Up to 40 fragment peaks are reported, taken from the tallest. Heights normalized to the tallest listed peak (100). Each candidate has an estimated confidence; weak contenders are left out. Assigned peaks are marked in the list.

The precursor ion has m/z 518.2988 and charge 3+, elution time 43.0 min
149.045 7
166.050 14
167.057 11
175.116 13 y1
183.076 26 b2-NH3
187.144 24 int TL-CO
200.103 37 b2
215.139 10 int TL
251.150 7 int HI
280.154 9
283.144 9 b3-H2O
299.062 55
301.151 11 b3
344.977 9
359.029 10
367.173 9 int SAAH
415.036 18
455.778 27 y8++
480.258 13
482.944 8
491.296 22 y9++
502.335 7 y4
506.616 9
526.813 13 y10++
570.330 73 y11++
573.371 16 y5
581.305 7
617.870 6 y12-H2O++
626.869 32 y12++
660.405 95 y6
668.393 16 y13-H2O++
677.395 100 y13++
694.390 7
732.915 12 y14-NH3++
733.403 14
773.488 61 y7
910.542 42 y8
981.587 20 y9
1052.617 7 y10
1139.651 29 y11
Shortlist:
#1 AQTLSAAHISALLTR [very strong, 99%]
Modified residues: none
Calculated mass: 1551.8733 Da
Precursor error: +0.8 ppm
Intensity explained: 79%
Taxon: Arabidopsis thaliana
Order taken from the database: A1-Q2, L12-T14

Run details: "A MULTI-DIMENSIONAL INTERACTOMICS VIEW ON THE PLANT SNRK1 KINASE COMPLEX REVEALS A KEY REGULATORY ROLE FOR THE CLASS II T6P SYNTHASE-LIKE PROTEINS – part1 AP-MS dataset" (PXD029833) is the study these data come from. Biological source: Arabidopsis thaliana. Proteins were digested with trypsin.